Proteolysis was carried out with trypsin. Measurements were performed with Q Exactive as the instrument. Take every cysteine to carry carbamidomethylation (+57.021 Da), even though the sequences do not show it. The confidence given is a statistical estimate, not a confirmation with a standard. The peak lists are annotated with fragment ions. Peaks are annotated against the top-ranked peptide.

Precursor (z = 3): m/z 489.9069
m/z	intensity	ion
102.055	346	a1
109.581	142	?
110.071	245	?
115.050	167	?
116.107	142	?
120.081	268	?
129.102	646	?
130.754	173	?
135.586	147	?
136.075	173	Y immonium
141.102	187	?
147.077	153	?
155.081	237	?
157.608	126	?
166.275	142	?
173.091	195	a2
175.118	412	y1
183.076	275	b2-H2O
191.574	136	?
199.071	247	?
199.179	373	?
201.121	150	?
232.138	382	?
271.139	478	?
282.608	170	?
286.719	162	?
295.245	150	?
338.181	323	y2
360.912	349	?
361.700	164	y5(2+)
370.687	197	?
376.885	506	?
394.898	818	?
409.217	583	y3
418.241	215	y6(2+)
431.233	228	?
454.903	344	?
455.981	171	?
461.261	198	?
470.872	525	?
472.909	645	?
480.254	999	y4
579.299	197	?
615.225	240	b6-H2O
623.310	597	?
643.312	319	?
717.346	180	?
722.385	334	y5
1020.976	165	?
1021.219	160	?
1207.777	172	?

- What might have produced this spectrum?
    EASSEELK(gg)AAYR, probability 99%